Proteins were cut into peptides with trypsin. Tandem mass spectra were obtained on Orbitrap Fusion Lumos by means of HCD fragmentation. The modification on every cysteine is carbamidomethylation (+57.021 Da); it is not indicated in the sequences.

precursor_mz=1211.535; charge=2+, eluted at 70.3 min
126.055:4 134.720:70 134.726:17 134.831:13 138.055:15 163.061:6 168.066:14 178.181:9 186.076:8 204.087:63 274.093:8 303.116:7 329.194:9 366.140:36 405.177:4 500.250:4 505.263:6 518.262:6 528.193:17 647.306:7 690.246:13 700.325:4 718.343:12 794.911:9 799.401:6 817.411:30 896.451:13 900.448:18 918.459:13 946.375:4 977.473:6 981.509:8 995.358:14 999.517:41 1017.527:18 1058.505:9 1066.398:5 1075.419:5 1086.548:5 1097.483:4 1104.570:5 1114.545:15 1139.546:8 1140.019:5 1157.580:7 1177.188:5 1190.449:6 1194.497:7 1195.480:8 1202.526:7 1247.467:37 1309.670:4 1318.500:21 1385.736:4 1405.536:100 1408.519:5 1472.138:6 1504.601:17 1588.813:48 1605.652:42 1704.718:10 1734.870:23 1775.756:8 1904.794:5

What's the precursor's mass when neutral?
Taking the proton mass 1.00728 off the m/z and then multiplying by 2 gives 2421.055 Da.

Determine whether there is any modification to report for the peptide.
No, none.

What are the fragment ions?
y_3 +GPR (329.19); y_8 (946.38); y_9 +E (1075.42); y_10 +D (1190.45); y_11 +G (1247.47); y_12 +A (1318.50); y_13 +S (1405.54); y_14 +V (1504.60); y_15 +T (1605.65); y_16 +V (1704.72); y_17 +A (1775.76); y_18 +E (1904.79); b_3 +EQF (405.18); b_4 +I (518.26); b_5 +E (647.31); b_6 +A (718.34); b_7 +V (817.41); b_8 +T (918.46); b_9 +V (1017.53); b_4-H2O (500.25); b_6-H2O (700.33); b_7-H2O (799.40); b_8-H2O (900.45); b_9-H2O (999.52); b_10-H2O (1086.55); b_11-H2O (1157.58); parent-H2O^2+ (1202.53)

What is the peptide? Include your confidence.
{"EQFIEAVTVSAGDEEEDEDGPR": "very high, 99%"}

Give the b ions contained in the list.
b3, b4, b5, b6, b7, b8 and b9.

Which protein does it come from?
Sodium/calcium exchanger 2 (Slc8a2, Q8K596, Mus musculus), residues 693 to 714; it is shared, with other genes numbering 1.